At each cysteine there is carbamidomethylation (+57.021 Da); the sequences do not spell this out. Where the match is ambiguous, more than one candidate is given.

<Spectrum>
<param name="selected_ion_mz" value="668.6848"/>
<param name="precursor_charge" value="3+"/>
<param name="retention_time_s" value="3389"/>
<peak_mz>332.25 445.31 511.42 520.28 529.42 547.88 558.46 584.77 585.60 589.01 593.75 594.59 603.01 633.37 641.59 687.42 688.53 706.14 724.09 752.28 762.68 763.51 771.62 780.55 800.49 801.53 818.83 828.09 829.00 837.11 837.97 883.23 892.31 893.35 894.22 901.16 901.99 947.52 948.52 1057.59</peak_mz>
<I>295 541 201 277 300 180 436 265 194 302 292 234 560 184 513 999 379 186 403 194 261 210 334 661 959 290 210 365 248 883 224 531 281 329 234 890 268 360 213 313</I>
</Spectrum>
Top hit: SSITHTSTGGGAFLELLQGK
P(correct): 0.90
Mods: none
Elemental formula: C87H142N24O30
Monoisotopic mass: 2003.0324 Da
Intensity explained: 63%
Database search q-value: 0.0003
Protein: Phosphoglycerate kinase (TCDM_02085, V5BX24)
Taxon: Trypanosoma cruzi
Fragment matches: y3 = 332.25, y4 = 445.31, b12-H2O^2 = 520.28, b12^2 or y10-H2O^2 = 529.42, y5 = 558.46, b13-H2O^2 = 593.75, b13^2 = 603.01, y6 = 687.42, y6 isotope = 688.53, b15^2 = 724.09, b16^2 = 780.55, y7 = 800.49, y7 isotope = 801.53, b17-H2O^2 = 828.09, b17^2 = 837.11, b18^2 = 901.16, y8 = 947.52, y8 isotope = 948.52, b12 = 1057.59

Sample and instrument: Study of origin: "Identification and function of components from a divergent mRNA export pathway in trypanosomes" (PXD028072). This sample is of Trypanosoma cruzi Dm28c origin. The sample: strain: Dm28c; treatment: pull-down bait TcSub2. The digestion used trypsin. The experiment used LTQ Orbitrap XL ETD as its mass spectrometer. Fragment tolerance: 0.5 m/z.